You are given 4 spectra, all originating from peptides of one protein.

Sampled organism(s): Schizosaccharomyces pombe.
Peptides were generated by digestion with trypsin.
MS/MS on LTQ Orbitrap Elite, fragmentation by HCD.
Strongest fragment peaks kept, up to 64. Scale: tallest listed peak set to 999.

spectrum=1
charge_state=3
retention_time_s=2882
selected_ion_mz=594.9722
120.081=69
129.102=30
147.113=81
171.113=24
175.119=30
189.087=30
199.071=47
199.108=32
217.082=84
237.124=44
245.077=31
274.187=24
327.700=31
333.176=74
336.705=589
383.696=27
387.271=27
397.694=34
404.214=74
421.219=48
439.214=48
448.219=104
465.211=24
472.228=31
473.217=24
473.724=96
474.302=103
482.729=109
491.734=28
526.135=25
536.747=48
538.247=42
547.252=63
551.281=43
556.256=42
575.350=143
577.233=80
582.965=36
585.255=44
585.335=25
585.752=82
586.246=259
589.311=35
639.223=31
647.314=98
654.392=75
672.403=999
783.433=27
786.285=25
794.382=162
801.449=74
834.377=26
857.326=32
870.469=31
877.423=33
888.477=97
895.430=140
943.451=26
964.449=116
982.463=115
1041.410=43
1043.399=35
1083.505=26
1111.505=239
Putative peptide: TYRPEFTSQ[Deamidated]PTSLVR
Certainty: 0.99
Lower-ranked matches: none found
Peak identities: 672.40 -> y6+ | 336.71 -> y6++ | 1111.51 -> b9+ | 794.38 -> b6+ | 575.35 -> y5+ | 895.43 -> b7+ | 964.45 -> b8-H2O+ | 982.46 -> b8+ | 482.73 -> b8-H2O++ | 448.22 -> b7++ | 474.30 -> y4+ | 647.31 -> b5+ | 888.48 -> y8+ | 217.08 -> internal SQ[Deamidated] | 654.39 -> y6-H2O+ | 801.45 -> y7+ | 120.08 -> immonium F | 547.25 -> b9-H2O++ | 439.21 -> b7-H2O++ | 421.22 -> b3+ | 199.07 -> internal SQ[Deamidated]-H2O | 237.12 -> a2+ | 556.26 -> b9++ | 397.69 -> b6++ | 877.42 -> b7-H2O+ | 199.11 -> internal PT | 327.70 -> y6-H2O++ | 870.47 -> y8-H2O+ | 189.09 -> internal TS | 175.12 -> y1+ | 491.73 -> b8++ | 387.27 -> y3+ | 783.43 -> y7-H2O+ | 1083.51 -> a9+ | 274.19 -> y2+ | 171.11 -> internal PT-CO

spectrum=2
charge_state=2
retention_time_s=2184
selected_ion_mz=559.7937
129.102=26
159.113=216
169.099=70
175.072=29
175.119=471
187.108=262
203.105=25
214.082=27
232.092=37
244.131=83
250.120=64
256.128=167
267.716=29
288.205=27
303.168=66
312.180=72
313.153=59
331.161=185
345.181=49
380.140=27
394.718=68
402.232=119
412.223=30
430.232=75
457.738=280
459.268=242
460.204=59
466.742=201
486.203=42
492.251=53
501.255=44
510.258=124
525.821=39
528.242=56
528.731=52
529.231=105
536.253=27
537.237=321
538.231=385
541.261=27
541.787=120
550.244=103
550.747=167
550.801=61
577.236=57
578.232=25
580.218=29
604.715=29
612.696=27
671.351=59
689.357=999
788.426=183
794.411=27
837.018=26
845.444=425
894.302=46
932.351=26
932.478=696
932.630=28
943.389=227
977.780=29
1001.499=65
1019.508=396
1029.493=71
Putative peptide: VSSGVETGNLR
Certainty: 0.99
Lower-ranked matches: none found
Peak identities: 689.36 -> y6+ | 932.48 -> y9+ | 175.12 -> y1+ | 845.44 -> y8+ | 1019.51 -> y10+ | 457.74 -> y9-H2O++ | 187.11 -> b2+ | 459.27 -> y4+ | 159.11 -> a2+ | 466.74 -> y9++ | 331.16 -> b4+ | 788.43 -> y7+ | 256.13 -> b3-H2O+ | 510.26 -> y10++ | 402.23 -> a5+ | 244.13 -> internal SGV | 430.23 -> b5+ | 169.10 -> b2-H2O+ | 394.72 -> y7++ | 303.17 -> a4+ | 1001.50 -> y10-H2O+ | 671.35 -> y6-H2O+ | 313.15 -> b4-H2O+ | 345.18 -> y6++ | 501.26 -> y10-H2O++ | 232.09 -> internal SSG | 412.22 -> b5-H2O+ | 175.07 -> internal SS | 541.26 -> b6-H2O+ | 214.08 -> internal SSG-H2O | 288.21 -> y2+

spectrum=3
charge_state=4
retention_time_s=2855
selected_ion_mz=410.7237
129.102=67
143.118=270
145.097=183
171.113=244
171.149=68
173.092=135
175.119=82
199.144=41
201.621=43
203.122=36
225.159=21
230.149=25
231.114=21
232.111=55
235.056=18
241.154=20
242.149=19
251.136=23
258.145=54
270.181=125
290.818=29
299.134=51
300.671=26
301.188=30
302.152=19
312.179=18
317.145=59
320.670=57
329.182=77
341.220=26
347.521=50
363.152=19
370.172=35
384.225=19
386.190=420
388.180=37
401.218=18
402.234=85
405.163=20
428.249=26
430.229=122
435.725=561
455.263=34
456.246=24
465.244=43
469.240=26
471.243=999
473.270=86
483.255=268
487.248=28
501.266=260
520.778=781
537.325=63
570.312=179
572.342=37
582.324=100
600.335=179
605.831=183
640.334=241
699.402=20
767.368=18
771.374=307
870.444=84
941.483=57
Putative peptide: TASGIAVVAVMCKPHR
Certainty: 0.99
Lower-ranked matches: none found
Peak identities: 471.24 -> y8++ | 520.78 -> y9++ | 435.73 -> y7++ | 386.19 -> y6++ | 771.37 -> y6+ | 143.12 -> internal GI-CO | 483.26 -> b6-H2O+ | 501.27 -> b6+ | 171.11 -> internal GI | 640.33 -> y5+ | 145.10 -> a2+ | 605.83 -> y11++ | 600.34 -> b7+ | 570.31 -> y10++ | 173.09 -> b2+ | 270.18 -> internal AVV | 430.23 -> b5+ | 582.32 -> b7-H2O+ | 473.27 -> a6+ | 402.23 -> a5+ | 870.44 -> y7+ | 175.12 -> y1+ | 329.18 -> internal ASGI | 171.15 -> internal VV-CO | 537.33 -> y4+ | 317.15 -> b4+ | 941.48 -> y8+ | 320.67 -> y5++ | 232.11 -> internal CK | 258.15 -> internal SGI | 299.13 -> b4-H2O+ | 347.52 -> y9+++ | 199.14 -> internal VV | 572.34 -> a7+ | 203.12 -> internal VM-CO | 290.82 -> y7+++ | 341.22 -> internal GIAV | 231.11 -> internal VM | 405.16 -> internal AVMC | 699.40 -> b8+ | 363.15 -> internal MCK | 302.15 -> internal AVM | 242.15 -> internal GIA | 235.06 -> internal MC | 312.18 -> y2+

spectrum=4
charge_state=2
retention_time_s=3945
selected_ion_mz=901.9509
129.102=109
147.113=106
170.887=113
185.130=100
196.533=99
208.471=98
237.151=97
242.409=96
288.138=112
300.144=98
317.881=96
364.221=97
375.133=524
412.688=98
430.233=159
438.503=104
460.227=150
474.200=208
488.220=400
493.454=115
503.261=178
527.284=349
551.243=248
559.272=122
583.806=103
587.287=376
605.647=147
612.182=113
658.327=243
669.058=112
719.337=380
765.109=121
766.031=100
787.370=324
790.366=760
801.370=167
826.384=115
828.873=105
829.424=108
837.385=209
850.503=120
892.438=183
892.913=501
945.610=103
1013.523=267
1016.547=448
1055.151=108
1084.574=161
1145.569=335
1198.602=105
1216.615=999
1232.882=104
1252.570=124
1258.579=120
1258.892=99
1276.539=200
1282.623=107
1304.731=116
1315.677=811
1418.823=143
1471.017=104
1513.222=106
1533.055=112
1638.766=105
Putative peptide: ACAEIVAELIASENQNK
Certainty: 0.99
Lower-ranked matches: none found
Peak identities: 1216.62 -> y11+ | 1315.68 -> y12+ | 790.37 -> y7+ | 375.13 -> b4+ | 1016.55 -> y9+ | 488.22 -> b5+ | 719.34 -> y6+ | 587.29 -> b6+ | 1145.57 -> y10+ | 787.37 -> b8+ | 1013.52 -> b10+ | 658.33 -> b7+ | 503.26 -> y4+ | 1084.57 -> b11+ | 460.23 -> a5+ | 129.10 -> y1-H2O+ | 1282.62 -> b13-H2O+ | 147.11 -> y1+ | 1638.77 -> b16-H2O+ | 1198.60 -> y11-H2O+ | 185.13 -> internal IA

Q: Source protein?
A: Elongator complex protein 3 (elp3, O14023).

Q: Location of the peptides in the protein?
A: ACAEIVAELIASENQNK (13-29), TASGIAVVAVMCKPHR (80-95), VSSGVETGNLR (371-381), TYRPEFTSQPTSLVR (457-471).

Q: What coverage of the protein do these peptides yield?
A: The peptides include 59 of the 544 residues of the protein (11%).